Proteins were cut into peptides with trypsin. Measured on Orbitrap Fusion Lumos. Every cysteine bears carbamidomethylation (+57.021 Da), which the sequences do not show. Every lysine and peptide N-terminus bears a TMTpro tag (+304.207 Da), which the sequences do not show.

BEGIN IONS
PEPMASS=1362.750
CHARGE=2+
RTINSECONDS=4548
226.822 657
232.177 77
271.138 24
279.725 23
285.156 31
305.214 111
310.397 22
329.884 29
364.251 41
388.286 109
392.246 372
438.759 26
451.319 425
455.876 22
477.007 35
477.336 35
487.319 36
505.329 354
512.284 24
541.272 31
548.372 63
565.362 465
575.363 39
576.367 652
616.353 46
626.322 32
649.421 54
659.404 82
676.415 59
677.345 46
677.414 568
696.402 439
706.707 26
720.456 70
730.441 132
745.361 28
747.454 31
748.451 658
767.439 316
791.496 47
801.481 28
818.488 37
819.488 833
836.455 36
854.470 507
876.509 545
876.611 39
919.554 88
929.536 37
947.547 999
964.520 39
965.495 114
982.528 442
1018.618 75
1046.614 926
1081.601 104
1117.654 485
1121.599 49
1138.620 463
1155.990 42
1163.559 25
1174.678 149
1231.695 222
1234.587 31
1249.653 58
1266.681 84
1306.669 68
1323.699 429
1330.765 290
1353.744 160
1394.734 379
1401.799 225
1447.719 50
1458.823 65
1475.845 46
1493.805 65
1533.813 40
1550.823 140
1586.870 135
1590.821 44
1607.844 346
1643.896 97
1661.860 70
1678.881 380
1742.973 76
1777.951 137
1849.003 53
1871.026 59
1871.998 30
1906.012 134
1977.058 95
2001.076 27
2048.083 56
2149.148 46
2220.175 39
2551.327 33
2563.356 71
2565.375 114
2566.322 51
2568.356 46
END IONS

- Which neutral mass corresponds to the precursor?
  Mass (neutral) 2723.485 Da, computed as (m/z − 1.00728) × 2.

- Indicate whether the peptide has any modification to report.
  No, nothing to report.

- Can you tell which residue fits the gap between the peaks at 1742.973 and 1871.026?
  The observed gap, 128.053, agrees with the residue mass of glutamine (Q), 128.059.

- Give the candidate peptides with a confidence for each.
  SLATAAGAVAGGVAGQGVQSAMNK - very strong

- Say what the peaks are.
  int AAGA (271.138); int QGV (285.156); intact tag (305.214); a1 (364.251); b1 (392.246); y1 (451.319); a2 (477.336); b2-H2O (487.319); b2 (505.329); a3 (548.372); y2 (565.362); b3 (576.367); a4 (649.421); b4-H2O (659.404); b4 (677.414); y3 (696.402); a5 (720.456); b5-H2O (730.441); b5 (748.451); y4 (767.439); a6 (791.496); b6-H2O (801.481); b6 (819.488); y5-H2O (836.455); y5 (854.470); b7 (876.509); a8 (919.554); b8-H2O (929.536); b8 (947.547); y6-H2O (964.520); y6-NH3 (965.495); y6 (982.528); a9 (1018.618); b9 (1046.614); y7 (1081.601); b10 (1117.654); y8-NH3 (1121.599); y8 (1138.620); b11 (1174.678); b12 (1231.695); y9-NH3 (1249.653); y9 (1266.681); y10-NH3 (1306.669); y10 (1323.699); b13 (1330.765); precursor-H2O++ (1353.744); y11 (1394.734); b14 (1401.799); b15 (1458.823); y12 (1493.805); y13-NH3 (1533.813); y13 (1550.823); b16 (1586.870); y14-NH3 (1590.821); y14 (1607.844); b17 (1643.896); y15-NH3 (1661.860); y15 (1678.881); b18 (1742.973); y16 (1777.951); y17 (1849.003); b19 (1871.026); y18 (1906.012); y19 (1977.058); y20 (2048.083); y21 (2149.148); y22 (2220.175)

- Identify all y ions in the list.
  y1, y2, y3, y4, y5, y6, y7, y8, y9, y10, y11, y12, y13, y14, y15, y16, y17, y18, y19, y20, y21 and y22.

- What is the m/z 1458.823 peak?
  Ion: b15. m/z: 1458.823. Corresponds to the first 15 residues (SLATAAGAVAGGVAG), charge 1+.

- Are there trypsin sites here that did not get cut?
  Count: 0.